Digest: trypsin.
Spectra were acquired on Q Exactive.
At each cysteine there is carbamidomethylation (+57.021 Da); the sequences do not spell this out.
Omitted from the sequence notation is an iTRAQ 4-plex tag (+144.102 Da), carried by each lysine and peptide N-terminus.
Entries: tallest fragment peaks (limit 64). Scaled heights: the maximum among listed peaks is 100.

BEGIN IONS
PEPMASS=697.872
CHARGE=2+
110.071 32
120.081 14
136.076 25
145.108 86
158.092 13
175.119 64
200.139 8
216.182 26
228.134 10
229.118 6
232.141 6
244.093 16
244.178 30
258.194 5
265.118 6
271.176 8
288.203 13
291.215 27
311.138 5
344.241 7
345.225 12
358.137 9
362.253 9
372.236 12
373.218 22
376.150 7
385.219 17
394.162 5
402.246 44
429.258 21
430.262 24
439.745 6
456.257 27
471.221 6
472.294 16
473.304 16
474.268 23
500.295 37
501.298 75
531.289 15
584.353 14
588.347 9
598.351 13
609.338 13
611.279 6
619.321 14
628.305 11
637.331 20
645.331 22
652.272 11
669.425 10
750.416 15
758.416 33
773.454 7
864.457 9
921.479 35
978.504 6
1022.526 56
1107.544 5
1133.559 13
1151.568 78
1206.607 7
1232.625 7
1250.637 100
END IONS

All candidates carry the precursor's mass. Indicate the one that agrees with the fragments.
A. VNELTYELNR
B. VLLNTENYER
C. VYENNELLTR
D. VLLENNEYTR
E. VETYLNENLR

E (VETYLNENLR).

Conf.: 0.99
Ion assignments: Y immonium at 136.076 | cleaved tag at 145.108 | y1-NH3 at 158.092 | y1 at 175.119 | LN-CO internal at 200.139 | a1 at 216.182 | LN internal at 228.134 | NE internal at 244.093 | b1 at 244.178 | TY internal at 265.118 | y2-NH3 at 271.176 | y2 at 288.203 | a2 at 345.225 | NEN internal at 358.137 | b2 at 373.218 | ETY-H2O internal at 376.150 | y3-NH3 at 385.219 | ETY internal at 394.162 | y3 at 402.246 | b3-H2O at 456.257 | LNEN internal at 471.221 | b3 at 474.268 | y4 at 531.289 | a4 at 609.338 | b4-H2O at 619.321 | y5-NH3 at 628.305 | b4 at 637.331 | y5 at 645.331 | b5 at 750.416 | y6 at 758.416 | b6 at 864.457 | y7 at 921.479 | y8 at 1022.526 | b8 at 1107.544 | y9-H2O at 1133.559 | y9 at 1151.568